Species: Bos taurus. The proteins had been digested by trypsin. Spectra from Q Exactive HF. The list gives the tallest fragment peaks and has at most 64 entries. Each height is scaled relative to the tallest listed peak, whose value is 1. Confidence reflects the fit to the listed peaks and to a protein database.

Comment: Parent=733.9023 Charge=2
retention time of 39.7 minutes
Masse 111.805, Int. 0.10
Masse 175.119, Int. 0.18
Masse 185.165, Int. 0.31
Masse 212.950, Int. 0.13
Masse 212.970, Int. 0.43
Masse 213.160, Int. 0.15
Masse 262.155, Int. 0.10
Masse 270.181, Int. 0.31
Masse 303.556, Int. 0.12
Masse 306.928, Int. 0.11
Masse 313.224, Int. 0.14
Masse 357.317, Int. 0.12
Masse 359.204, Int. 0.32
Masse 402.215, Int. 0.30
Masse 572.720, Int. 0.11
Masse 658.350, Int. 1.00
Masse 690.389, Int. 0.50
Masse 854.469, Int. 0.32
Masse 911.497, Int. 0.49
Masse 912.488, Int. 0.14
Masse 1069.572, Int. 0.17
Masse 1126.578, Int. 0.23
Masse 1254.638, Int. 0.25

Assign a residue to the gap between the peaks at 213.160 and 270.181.
The spacing comes out at 57.021. That corresponds to glycine (G), residue mass 57.021.

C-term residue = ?
R (arginine).

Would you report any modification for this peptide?
None.

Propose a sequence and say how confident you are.
VLGAGGTGPVPTTPSR (near certain)

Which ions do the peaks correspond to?
175.119 [y1] | 185.165 [a2] | 213.160 [b2] | 262.155 [y2] | 270.181 [b3] | 359.204 [y3] | 658.350 [y6] | 854.469 [y8] | 911.497 [y9] | 1069.572 [y11] | 1126.578 [y12] | 1254.638 [y14]

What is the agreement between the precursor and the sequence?
The error is +0.8 ppm, given a calculated m/z of 733.9017.

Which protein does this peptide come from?
Echinoderm microtubule-associated protein-like 3 (EML3, F6RJ80), residues 890 to 905.